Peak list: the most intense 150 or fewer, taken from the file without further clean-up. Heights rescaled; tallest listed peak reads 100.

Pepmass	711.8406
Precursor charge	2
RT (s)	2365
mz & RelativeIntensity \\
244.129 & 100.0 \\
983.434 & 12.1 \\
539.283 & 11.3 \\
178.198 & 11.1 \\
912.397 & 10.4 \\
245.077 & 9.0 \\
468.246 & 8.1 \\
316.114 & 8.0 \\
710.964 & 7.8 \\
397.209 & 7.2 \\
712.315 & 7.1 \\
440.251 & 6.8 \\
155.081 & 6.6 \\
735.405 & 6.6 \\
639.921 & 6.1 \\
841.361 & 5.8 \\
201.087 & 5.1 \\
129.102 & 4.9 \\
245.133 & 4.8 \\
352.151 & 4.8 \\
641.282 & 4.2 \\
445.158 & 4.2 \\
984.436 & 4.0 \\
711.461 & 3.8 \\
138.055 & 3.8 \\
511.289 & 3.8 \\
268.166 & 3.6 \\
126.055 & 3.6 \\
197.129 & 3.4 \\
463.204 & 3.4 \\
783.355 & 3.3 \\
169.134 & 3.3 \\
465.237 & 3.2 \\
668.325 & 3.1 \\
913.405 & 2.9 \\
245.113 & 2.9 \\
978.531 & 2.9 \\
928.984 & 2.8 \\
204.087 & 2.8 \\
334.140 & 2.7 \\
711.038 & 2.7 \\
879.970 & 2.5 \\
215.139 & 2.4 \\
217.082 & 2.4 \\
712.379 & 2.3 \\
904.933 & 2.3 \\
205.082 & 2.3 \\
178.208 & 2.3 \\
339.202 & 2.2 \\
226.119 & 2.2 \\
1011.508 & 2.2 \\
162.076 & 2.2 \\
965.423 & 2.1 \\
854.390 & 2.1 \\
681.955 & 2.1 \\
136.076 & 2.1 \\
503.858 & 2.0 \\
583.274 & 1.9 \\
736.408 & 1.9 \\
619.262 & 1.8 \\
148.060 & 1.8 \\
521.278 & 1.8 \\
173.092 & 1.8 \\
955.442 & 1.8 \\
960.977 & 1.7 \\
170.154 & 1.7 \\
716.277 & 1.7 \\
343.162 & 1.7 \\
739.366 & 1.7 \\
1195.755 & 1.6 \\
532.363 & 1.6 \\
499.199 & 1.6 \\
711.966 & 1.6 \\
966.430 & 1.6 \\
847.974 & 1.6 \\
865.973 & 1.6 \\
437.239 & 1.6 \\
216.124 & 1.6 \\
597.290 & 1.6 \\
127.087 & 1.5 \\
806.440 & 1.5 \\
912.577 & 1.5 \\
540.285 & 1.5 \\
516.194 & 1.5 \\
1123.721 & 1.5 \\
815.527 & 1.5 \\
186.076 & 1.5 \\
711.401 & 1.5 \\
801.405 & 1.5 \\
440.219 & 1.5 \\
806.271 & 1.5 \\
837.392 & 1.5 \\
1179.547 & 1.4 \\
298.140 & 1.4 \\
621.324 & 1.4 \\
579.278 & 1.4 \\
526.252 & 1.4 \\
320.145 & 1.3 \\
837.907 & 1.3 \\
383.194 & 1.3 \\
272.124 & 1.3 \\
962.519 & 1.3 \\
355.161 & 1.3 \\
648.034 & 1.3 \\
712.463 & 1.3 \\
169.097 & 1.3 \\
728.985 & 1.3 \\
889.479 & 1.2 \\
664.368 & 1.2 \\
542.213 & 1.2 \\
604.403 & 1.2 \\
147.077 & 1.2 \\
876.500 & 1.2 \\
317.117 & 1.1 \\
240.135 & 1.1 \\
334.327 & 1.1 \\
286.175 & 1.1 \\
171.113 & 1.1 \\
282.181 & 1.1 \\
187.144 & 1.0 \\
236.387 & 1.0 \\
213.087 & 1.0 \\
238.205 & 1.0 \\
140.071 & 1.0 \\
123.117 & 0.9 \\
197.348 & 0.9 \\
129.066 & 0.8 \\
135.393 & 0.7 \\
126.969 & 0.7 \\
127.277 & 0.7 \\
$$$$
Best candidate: DEAEPVAEAAPVPGA
How sure: 99%
Modifications: none; Calculated mass: 1421.6674 Da; Precursor mass error: -0.6 ppm; Matched intensity: 57%; Bond coverage: 10 of 14; Species: Physcomitrium patens
Interpreted peaks: 147.077 is y2, 244.129 is y3, 440.251 is y5, 511.289 is y6, 978.531 is y11, 245.077 is b2, 316.114 is b3, 445.158 is b4, 542.213 is b5, 641.282 is b6, 841.361 is b8, 912.397 is b9, 983.434 is b10, 1179.547 is b12, 129.066 is y2-18, 226.119 is y3-18, 965.423 is b10-18, 217.082 is a2, 955.442 is a10, 127.087 is int. PG-28, 155.081 is int. PG, 169.097 is int. AP, 169.134 is int. PV-28, 171.113 is int. VA, 173.092 is int. EA-28, 197.129 is int. PV, 201.087 is int. EA, 240.135 is int. AAP, 268.166 is int. PVA, 272.124 is int. AEA, 298.140 is int. AEP, 339.202 is int. AAPV, 343.162 is int. AEAA, 397.209 is int. AEPV, 468.246 is int. PVAEA, 539.283 is int. PVAEAA, 245.133 is y3 13C, 317.117 is b3 13C, 540.285 is int. PVAEAA 13C, 913.405 is b9 13C, 966.430 is b10-18 13C, 984.436 is b10 13C

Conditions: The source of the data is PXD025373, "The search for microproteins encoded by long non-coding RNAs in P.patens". The biological source of the sample is Physcomitrium patens. Sample details: material: gametophore; extract: endogenous peptides. Was there a digestion step? No, the peptides were measured without protease treatment. Fragmentation by HCD; spectra measured on Q Exactive HF.